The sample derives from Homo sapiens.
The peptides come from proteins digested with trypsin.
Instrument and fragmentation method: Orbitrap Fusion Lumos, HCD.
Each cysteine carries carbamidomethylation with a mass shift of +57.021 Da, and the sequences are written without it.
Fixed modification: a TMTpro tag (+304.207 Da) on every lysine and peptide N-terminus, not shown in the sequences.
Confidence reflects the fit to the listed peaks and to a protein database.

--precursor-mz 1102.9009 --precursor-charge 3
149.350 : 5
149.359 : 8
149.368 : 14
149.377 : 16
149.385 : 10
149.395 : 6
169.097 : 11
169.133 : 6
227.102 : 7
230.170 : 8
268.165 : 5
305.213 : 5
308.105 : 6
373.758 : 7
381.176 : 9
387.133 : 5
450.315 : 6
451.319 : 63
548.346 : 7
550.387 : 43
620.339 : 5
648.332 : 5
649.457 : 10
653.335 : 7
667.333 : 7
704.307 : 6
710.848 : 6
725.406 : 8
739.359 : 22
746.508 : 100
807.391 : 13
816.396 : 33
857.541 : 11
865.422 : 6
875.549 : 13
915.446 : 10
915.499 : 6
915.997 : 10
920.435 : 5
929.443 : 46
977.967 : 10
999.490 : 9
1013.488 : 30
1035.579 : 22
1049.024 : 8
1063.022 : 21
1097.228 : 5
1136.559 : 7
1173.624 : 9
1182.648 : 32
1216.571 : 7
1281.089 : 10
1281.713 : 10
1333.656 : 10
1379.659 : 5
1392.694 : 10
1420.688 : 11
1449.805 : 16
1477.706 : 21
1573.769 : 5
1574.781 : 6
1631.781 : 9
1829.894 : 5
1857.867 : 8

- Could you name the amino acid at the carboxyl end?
  The residue is lysine (K).

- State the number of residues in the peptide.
  The peptide has 27 residues.

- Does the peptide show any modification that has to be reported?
  No, nothing to report.

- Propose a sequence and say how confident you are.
  1. SRPNASGGAACSGPGPEPAVFCEPVVK (confidence 99%)

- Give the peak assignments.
  y1 = 451.32, y2 = 550.39, y3 = 649.46, y4 = 746.51, y4(2+) = 373.76, y5 = 875.55, y6 = 1035.58, y7 = 1182.65, y8 = 1281.71, y10 = 1449.81, y10(2+) = 725.41, y14(2+) = 915.50, b2 = 548.35, b10 = 1173.62, b11 = 1333.66, b11(2+) = 667.33, b12 = 1420.69, b12(2+) = 710.85, b13 = 1477.71, b13(2+) = 739.36, b15 = 1631.78, b15(2+) = 816.40, b17 = 1857.87, b17(2+) = 929.44, b18(2+) = 977.97, b19(2+) = 1013.49, b20(2+) = 1063.02, b21(2+) = 1136.56, b22(2+) = 1216.57, b23(2+) = 1281.09, y5-H2O = 857.54, b15-H2O(2+) = 807.39, b17-H2O(2+) = 920.44, a12 = 1392.69, a17 = 1829.89, prec-NH3(3+) = 1097.23, internal-PA = 169.10, internal-PE = 227.10, internal-PAV = 268.17, internal-FC = 308.11, internal-PGPE = 381.18, internal-CEP = 387.13, internal-PAVFCE = 704.31, whole tag = 305.21, y14(2+) 13C = 916.00

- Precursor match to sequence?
  Computed m/z 1102.9000, giving +0.8 ppm error.

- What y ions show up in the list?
  y1, y2, y3, y4, y5, y6, y7, y8, y10 and y14.